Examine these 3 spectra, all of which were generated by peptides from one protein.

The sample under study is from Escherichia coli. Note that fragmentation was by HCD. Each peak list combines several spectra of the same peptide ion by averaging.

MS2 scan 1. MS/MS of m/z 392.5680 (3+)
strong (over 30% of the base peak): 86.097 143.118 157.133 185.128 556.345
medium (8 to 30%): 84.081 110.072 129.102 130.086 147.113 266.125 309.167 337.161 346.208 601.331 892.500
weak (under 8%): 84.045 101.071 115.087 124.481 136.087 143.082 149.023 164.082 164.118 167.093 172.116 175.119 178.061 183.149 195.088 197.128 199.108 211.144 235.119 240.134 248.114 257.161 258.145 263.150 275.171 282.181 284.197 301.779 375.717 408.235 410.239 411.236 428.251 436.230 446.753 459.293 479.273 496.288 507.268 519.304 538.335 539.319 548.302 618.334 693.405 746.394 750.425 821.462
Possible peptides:
1. LAVAAGHPLAQK (confidence 99%)
Peak assignments:
* 84.045 = Imm-Q-17
* 84.081 = Imm-K-17
* 86.097 = Imm-L/I
* 101.071 = Imm-Q
* 110.072 = Imm-H
* 115.087 = int AA-28
* 129.102 = y1-18
* 130.086 = y1-17
* 143.082 = int AA
* 147.113 = y1
* 157.133 = a2
* 167.093 = int GH-28
* 183.149 = int PL-28
* 185.128 = b2
* 195.088 = int GH
* 211.144 = int PL
* 235.119 = int HP
* 257.161 = y2-18
* 258.145 = y2-17
* 266.125 = int AGH
* 275.171 = y2
* 282.181 = int PLA
* 284.197 = b3
* 337.161 = int AAGH
* 346.208 = y3
* 375.717 = y7^2
* 410.239 = int PLAQ
* 411.236 = y8^2
* 446.753 = y9^2
* 459.293 = y4
* 496.288 = y10^2
* 539.319 = y5-17
* 556.345 = y5
* 693.405 = y6
* 750.425 = y7
* 821.462 = y8
* 892.500 = y9

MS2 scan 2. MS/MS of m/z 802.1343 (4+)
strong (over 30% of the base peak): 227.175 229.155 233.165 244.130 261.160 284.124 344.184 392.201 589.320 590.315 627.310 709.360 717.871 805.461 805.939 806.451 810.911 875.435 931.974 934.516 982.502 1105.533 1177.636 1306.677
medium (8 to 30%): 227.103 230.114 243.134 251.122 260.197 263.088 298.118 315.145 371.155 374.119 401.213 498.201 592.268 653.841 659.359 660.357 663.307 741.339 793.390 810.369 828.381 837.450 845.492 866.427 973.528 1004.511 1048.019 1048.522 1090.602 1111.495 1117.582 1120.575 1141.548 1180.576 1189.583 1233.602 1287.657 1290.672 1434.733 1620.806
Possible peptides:
1. LFMMFASPADMTLEWQESGVEGANRFLK (confidence 99%)
Peak assignments:
* 233.165 = a2
* 243.134 = int LE
* 244.130 = int SGV
* 260.197 = y2
* 261.160 = b2
* 263.088 = int MM
* 284.124 = int PAD
* 315.145 = int WQ
* 344.184 = int TLE
* 371.155 = int SPAD
* 392.201 = b3
* 589.320 = y11^2
* 653.841 = y12^2
* 709.360 = y13-17^2
* 717.871 = y13^2
* 741.339 = b6
* 793.390 = y21^3
* 805.461 = y7
* 806.451 = y7 iso1
* 810.369 = b7-18
* 810.911 = y14^2
* 828.381 = b7
* 866.427 = y15-18^2
* 875.435 = y15^2
* 931.974 = y16^2
* 934.516 = y8
* 982.502 = y17^2
* 1048.019 = y18^2
* 1048.522 = y18^2 iso1
* 1090.602 = y10
* 1105.533 = y19^2
* 1111.495 = b10
* 1177.636 = y11
* 1180.576 = y21-18^2
* 1189.583 = y21^2
* 1306.677 = y12
* 1434.733 = y13
* 1620.806 = y14

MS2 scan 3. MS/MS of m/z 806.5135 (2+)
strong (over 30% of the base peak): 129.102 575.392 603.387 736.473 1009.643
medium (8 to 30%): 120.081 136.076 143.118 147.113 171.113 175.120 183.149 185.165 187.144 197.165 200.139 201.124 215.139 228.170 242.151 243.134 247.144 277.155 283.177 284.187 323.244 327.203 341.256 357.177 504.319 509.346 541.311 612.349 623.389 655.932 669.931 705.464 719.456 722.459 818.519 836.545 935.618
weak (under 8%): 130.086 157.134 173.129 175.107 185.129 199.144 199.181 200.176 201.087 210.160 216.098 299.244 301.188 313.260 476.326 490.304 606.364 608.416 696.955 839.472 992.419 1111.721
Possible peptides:
1. KVIYVPGKLLNLVVG (confidence 99%)
Peak assignments:
* 136.076 = Imm-Y
* 175.107 = y2
* 200.176 = a2
* 210.160 = b2-18
* 228.170 = b2
* 283.177 = int PGK
* 313.260 = a3
* 323.244 = b3-18
* 327.203 = int NLV
* 341.256 = b3
* 476.326 = a4
* 504.319 = b4
* 509.346 = int PGKLL
* 575.392 = a5
* 603.387 = b5
* 623.389 = int PGKLLN
* 669.931 = b12^2
* 719.456 = b13^2
* 1009.643 = y10
* 1111.721 = b10

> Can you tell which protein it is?
Leucine--tRNA ligase (leuS, P07813).

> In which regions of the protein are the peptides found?
LAVAAGHPLAQK (259-270), LFMMFASPADMTLEWQESGVEGANRFLK (644-671), KVIYVPGKLLNLVVG (846-860).

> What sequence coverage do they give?
A total of 55 of 860 residues (6%).